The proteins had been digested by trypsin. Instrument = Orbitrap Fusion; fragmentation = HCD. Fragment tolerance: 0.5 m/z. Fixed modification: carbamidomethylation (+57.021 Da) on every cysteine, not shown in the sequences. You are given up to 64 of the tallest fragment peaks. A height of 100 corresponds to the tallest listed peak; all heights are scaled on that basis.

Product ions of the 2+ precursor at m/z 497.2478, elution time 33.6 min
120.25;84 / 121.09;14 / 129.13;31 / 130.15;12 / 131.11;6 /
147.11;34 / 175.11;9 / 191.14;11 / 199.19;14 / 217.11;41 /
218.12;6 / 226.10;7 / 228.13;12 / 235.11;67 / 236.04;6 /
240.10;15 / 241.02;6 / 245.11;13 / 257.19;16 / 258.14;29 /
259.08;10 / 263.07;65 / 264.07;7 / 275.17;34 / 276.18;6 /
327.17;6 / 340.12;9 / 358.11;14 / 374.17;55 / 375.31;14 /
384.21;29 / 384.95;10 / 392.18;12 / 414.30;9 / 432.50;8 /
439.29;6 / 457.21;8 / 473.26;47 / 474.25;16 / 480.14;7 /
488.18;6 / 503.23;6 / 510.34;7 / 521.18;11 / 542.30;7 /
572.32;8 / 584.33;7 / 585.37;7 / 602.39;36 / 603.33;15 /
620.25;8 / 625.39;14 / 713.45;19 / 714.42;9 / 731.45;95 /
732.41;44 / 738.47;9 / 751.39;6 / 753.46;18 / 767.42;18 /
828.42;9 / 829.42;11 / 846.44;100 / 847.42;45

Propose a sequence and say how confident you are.
FDEEVVQK
Certainty: very high, 99%
Close rivals: n/a

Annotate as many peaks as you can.
129.13 = y1-18 | 147.11 = y1 | 235.11 = a2 | 245.11 = b2-18 | 257.19 = y2-18 | 258.14 = y2-17 | 263.07 = b2 | 275.17 = y2 | 374.17 = y3 or b3-18 | 392.18 = b3 | 473.26 = y4 | 474.25 = y4 isotope | 503.23 = b4-18 | 521.18 = b4 | 584.33 = y5-18 | 585.37 = y5-17 | 602.39 = y5 | 603.33 = y5 isotope | 620.25 = b5 | 731.45 = y6 | 732.41 = y6 isotope | 828.42 = y7-18 | 829.42 = y7-17 or b7-18 | 846.44 = y7